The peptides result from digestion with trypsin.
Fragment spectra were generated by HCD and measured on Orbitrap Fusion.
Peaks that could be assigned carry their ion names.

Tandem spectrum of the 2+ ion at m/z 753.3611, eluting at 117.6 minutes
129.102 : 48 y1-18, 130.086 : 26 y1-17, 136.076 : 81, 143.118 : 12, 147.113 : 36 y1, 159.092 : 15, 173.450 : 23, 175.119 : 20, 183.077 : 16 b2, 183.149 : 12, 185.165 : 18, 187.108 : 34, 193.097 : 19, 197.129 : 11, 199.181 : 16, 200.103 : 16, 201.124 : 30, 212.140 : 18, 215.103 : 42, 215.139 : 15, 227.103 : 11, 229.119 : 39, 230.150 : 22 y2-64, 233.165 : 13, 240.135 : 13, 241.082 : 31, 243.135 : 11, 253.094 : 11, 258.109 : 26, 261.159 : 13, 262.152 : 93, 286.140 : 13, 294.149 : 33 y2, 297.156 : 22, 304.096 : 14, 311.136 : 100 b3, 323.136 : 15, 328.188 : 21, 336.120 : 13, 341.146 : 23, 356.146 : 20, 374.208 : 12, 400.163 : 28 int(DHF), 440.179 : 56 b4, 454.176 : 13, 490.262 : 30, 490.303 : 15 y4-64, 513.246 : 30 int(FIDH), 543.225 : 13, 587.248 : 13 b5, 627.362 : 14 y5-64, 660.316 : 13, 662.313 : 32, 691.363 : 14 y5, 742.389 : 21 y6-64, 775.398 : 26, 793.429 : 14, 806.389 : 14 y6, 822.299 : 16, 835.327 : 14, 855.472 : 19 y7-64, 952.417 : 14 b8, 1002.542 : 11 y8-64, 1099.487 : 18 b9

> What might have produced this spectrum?
(pyro)-QAQEFIDHFIM(ox)K 99%

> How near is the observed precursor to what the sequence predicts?
The theoretical m/z is 753.3583, which gives an error of +3.7 ppm.

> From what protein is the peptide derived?
Formate acetyltransferase (pflB, D5RDZ7), residues 288 to 299.

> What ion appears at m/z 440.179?
You are looking at b4 at m/z 440.179, which corresponds to the first 4 residues (QAQE), charge 1+.

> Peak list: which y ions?
y1, y2, y5 and y6.